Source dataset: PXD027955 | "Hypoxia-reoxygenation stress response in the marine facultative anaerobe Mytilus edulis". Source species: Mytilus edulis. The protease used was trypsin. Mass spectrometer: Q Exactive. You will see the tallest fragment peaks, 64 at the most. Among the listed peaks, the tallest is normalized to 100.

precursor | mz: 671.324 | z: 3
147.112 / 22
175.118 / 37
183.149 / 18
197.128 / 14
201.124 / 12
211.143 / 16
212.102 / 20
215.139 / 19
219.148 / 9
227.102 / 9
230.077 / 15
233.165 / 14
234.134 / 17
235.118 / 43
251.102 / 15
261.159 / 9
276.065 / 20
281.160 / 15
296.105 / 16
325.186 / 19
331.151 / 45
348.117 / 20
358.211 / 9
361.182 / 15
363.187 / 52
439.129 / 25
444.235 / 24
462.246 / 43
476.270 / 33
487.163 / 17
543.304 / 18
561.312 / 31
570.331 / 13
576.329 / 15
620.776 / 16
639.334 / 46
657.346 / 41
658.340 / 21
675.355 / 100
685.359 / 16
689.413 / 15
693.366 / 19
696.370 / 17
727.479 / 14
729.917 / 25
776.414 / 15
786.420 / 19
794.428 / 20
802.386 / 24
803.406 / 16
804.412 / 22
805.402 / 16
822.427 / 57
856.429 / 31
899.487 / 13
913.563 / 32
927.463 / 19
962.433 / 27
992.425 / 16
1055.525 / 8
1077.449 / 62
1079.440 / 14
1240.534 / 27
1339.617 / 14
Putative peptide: HPNIVNFLDC(cam)YYLSEK
Estimated confidence: confident, 99%
Not ruled out: none
PTMs: carbamidomethylation on C10 | Elemental formula: C92H134N22O27S | Monoisotopic mass: 2010.9509 Da | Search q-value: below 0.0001 | Neutral mass: 2010.950 Da | Residues the ladder does not order: H1-P2, N3-I4, C10-Y11, S14-E15
Peaks accounted for:
m/z 147.112: y_1
m/z 363.187: y_3
m/z 476.270: y_4
m/z 639.334: y_5
m/z 962.433: y_7
m/z 1077.449: y_8
m/z 235.118: b_2
m/z 462.246: b_4
m/z 561.312: b_5
m/z 281.160: b_5 2+
m/z 675.355: b_6
m/z 822.427: b_7
m/z 331.151: b_3-H2O
m/z 444.235: b_4-H2O
m/z 543.304: b_5-H2O
m/z 657.346: b_6-H2O
m/z 804.412: b_7-H2O
m/z 805.402: b_7-NH3
m/z 794.428: a_7
m/z 201.124: int. LS
m/z 212.102: int. PN
m/z 233.165: int. FL-CO
m/z 261.159: int. FL
m/z 276.065: int. DC(cam)
m/z 325.186: int. PNI
m/z 439.129: int. DC(cam)Y
m/z 487.163: int. C(cam)YY